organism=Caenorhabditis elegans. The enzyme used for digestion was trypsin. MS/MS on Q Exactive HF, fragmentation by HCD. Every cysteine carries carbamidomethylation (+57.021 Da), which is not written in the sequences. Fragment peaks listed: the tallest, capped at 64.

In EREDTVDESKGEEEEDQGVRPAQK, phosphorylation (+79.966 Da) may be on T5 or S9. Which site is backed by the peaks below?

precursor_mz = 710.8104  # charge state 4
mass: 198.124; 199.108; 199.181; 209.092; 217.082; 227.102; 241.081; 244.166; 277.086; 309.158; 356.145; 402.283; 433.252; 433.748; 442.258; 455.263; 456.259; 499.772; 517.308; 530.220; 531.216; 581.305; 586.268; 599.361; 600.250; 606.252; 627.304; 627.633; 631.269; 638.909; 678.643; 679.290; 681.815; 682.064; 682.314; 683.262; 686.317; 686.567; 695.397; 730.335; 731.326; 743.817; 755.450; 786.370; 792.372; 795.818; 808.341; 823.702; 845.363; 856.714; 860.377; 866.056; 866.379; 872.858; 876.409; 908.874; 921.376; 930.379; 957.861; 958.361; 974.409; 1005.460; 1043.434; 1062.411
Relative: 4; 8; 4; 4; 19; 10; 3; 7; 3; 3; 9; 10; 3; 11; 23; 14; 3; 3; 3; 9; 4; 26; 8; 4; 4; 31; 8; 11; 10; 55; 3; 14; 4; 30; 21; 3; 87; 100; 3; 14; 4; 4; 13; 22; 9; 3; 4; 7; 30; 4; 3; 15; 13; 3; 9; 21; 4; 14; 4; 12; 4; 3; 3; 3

On the basis of b5 at 631.269, b6 at 730.335 and b7 at 845.363, the site that fits is S9, not T5. The peptide is EREDTVDES[+79.9663]KGEEEEDQGVRPAQK; the site is S9.

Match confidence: 99%
Assignments: 599.361 (y5), 755.450 (y7 +GV), 442.258 (y8^2 +Q), 499.772 (y9^2 +D), 786.370 (y14^2), 530.220 (b4), 631.269 (b5 +T), 730.335 (b6 +V), 845.363 (b7 +D), 974.409 (b8 +E), 433.748 (y8-NH3^2), 1043.434 (b9-H3PO4), 586.268 (b10-H3PO4^2), 679.290 (b12-H3PO4^2), 743.817 (b13-H3PO4^2), 808.341 (b14-H3PO4^2), 872.858 (b15-H3PO4^2), 930.379 (b16-H3PO4^2), 686.317 (parent-H3PO4^4), 686.567 (parent-H3PO4^4 M+1)